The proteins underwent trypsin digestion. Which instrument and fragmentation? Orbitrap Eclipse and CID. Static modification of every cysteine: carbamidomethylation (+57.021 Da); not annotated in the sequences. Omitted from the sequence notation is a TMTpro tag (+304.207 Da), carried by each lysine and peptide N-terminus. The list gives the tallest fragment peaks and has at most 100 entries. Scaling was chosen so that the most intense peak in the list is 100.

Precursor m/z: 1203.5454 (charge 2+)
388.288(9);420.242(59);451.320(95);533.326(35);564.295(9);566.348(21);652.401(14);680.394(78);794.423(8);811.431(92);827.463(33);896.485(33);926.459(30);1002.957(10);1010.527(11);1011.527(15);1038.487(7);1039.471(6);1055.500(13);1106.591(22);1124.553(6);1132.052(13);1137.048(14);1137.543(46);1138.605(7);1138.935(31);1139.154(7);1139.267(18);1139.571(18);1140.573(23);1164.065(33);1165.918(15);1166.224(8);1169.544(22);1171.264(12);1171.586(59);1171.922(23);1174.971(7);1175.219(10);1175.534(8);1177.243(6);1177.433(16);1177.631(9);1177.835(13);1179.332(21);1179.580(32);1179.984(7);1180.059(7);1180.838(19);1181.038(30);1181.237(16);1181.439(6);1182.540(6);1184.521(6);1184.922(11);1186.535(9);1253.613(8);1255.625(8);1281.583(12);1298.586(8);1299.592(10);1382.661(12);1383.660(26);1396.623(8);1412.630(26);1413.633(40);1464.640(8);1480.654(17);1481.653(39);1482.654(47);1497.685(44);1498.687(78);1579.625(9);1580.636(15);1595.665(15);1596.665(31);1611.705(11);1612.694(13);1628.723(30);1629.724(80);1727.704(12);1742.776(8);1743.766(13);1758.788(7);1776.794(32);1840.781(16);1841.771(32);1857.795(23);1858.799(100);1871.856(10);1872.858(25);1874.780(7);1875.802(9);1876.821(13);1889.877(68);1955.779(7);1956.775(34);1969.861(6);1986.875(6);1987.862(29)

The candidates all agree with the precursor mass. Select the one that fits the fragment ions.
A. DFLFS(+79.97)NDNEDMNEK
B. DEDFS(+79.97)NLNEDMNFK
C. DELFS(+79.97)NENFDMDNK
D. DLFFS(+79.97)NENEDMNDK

Answer: D
Matched b and y ions stand at 9 for A, 6 for B, 10 for C and 15 for D.

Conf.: 99%
Peaks accounted for: y1 (451.320), y4 (811.431), b10-H3PO4 isotope (1498.687), b3 (680.394), b1 (420.242), y10-H3PO4 isotope (1482.654), b10-H3PO4 (1497.685), y9 isotope (1413.633), y10-H3PO4 (1481.653), b2 (533.326), b4 (827.463), b5-H3PO4 (896.485), b11-H3PO4 (1628.723), y5 (926.459), y9 (1412.630), b7-H3PO4 isotope (1140.573), b13-H3PO4 (1857.795), y7 (1169.544), y2 (566.348), b7-H3PO4 (1139.571), b10 (1595.665), y10 isotope (1580.636), a3 (652.401), b12-H3PO4 isotope (1743.766), y6 (1055.500), b9-H3PO4 (1382.661), b6-H3PO4 (1010.527), y8 isotope (1299.592), y10 (1579.625), b12-H3PO4 (1742.776), b8-H3PO4 (1253.613), y8 (1298.586), b13 (1955.779)